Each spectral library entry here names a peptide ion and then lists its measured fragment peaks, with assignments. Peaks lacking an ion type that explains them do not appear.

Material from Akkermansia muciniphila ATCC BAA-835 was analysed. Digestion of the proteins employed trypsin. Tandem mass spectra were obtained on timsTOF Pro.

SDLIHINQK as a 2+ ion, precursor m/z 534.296
{251.151, 3} [IH internal] {257.160, 2} [y2-H2O] {258.145, 3} [y2-NH3] {275.173, 1} [y2]
{288.156, 3} [a3] {316.150, 17} [b3] {364.234, 4} [LIH internal] {365.192, 3} [HIN internal]
{372.187, 3} [y3-NH3] {389.214, 16} [y3] {401.237, 2} [a4] {429.233, 3} [b4]
{477.316, 1} [LIHI internal] {478.276, 2} [IHIN internal] {479.260, 1} [DLIH internal] {485.271, 2} [y4-NH3]
{493.247, 4} [HINQ internal] {502.297, 16} [y4] {538.296, 5} [a5] {548.280, 1} [b5-H2O]
{566.291, 13} [b5] {622.329, 5} [y5-NH3] {639.355, 63} [y5] {651.380, 1} [a6]
{679.375, 7} [b6] {735.411, 3} [y6-NH3] {752.440, 23} [y6] {793.418, 8} [b7]
{848.499, 2} [y7-NH3] {865.524, 15} [y7] {921.468, 4} [b8] {980.552, 7} [y8]
{1067.584, 100} [prec]
ID confidence: 99%

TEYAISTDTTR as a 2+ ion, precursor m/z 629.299
{203.103, 2} [a2] {231.099, 9} [b2] {235.108, 4} [YA internal] {272.158, 1} [AIS internal]
{364.150, 2} [EYA internal] {376.152, 2} [b3-H2O] {377.213, 4} [y3] {394.160, 33} [b3]
{397.204, 2} [y7++] {437.201, 3} [a4] {465.196, 35} [b4] {492.239, 10} [y4]
{550.284, 6} [a5] {560.271, 5} [b5-H2O] {578.278, 6} [b5] {593.285, 14} [y5]
{620.293, 6} [prec-H2O++] {662.305, 5} [y6-H2O] {665.313, 2} [b6] {680.316, 100} [y6]
{775.396, 3} [y7-H2O] {793.400, 61} [y7] {864.438, 54} [y8] {1009.486, 2} [y9-H2O]
{1027.501, 44} [y9]
ID confidence: 99%